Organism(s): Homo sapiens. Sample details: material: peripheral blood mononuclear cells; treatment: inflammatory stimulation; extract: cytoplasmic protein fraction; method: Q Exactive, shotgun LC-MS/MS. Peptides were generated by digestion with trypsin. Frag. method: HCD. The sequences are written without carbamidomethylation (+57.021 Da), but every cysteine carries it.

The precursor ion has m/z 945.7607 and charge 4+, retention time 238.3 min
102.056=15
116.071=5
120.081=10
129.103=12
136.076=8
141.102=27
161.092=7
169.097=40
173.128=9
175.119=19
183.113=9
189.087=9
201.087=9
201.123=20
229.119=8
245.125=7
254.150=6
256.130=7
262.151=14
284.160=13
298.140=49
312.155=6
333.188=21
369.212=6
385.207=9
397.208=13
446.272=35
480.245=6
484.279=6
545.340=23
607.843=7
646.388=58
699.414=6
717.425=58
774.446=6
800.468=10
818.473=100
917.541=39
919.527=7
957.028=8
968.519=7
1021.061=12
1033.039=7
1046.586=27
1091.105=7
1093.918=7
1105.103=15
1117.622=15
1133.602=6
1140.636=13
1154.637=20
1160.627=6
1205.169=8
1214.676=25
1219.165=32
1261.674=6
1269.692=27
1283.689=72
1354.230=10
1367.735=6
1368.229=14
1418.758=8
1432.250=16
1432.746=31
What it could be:
1) TSLTVVLLRWEEELSRQPAVEEPAEVTATVLASR (very high, 99%)
Modified residues: none; Error: +0.8 ppm; Explained intensity: 83%; Cleavages seen: 18 of 33; Precursor neutral mass: 3779.014 Da
Fragment matches:
  102.056 Imm-E
  141.102 int PA-28
  161.092 a2
  169.097 int PA
  173.128 int SL-28
  175.119 y1
  183.113 int SL-18
  189.087 b2
  201.087 int AE
  201.123 int SL
  229.119 int VE
  245.125 y2-17
  262.151 y2
  284.160 b3-18
  298.140 int EPA
  333.188 y3
  385.207 b4-18
  397.208 int PAVE
  446.272 y4
  484.279 b5-18
  545.340 y5
  607.843 y12^2+
  646.388 y6
  699.414 y7-18
  717.425 y7
  800.468 y8-18
  818.473 y8
  917.541 y9
  957.028 b16^2+
  1021.061 b17^2+
  1046.586 y10
  1105.103 b19^2+
  1117.622 y11
  1154.637 b20^2+
  1214.676 y12
  1219.165 b21^2+
  1283.689 b22^2+
  1367.735 b24^2+
  1368.229 b24^2+ 13C
  1432.250 b25^2+
  1432.746 b25^2+ 13C